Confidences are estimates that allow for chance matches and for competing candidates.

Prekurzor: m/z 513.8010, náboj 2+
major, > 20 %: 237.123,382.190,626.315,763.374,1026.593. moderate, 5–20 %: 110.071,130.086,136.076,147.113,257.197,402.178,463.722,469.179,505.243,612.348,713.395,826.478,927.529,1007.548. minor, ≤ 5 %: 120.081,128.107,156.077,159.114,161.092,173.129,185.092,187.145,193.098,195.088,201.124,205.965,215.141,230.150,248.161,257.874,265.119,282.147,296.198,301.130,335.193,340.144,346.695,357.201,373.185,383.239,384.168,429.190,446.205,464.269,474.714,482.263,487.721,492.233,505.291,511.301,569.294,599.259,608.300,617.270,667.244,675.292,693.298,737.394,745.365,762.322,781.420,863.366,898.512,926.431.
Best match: VTLTTQHVK
Confidence: secure
Lower-ranked matches: none close
PTMs: none; Calculated monoisotopic mass: 1025.5869 Da; Error: +0.5 ppm; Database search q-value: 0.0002; Protein match: Microtubule-actin cross-linking factor 1, isoforms 1/2/3/4/5 (MACF1, Q9UPN3); Protein positions: 1396-1404; Residues whose order the peaks leave open: none
Explained peaks: 110.071 (immonium H) | 130.086 (y(1)-17) | 147.113 (y(1)) | 173.129 (a(2)) | 201.124 (b(2)) | 296.198 (b(3)-18) | 357.201 (y(6)^2) | 383.239 (y(3)) | 464.269 (y(8)^2) | 505.291 (p-17^2) | 511.301 (y(4)) | 612.348 (y(5)) | 713.395 (y(6)) | 781.420 (b(7)) | 826.478 (y(7)) | 927.529 (y(8)) | 1026.593 (p)
Probable second peptide in the scan: TYHGSFSTK [z=2] - 248.161 (y(2)) | 265.119 (b(2)) | 335.193 (y(3)) | 402.178 (b(3)) | 482.263 (y(4)) | 569.294 (y(5)) | 626.315 (y(6)) | 693.298 (b(6)) | 763.374 (y(7)) | 926.431 (y(8))

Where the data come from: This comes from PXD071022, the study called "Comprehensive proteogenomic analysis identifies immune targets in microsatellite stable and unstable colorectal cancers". Species: Homo sapiens. Conditions of this sample: material: primary tumor tissue (colon); clinical group: colorectal adenocarcinoma; extract: HLA class I peptides (W6/32 immunoprecipitation). Digestion enzyme: none used. Instrument = Orbitrap Ascend.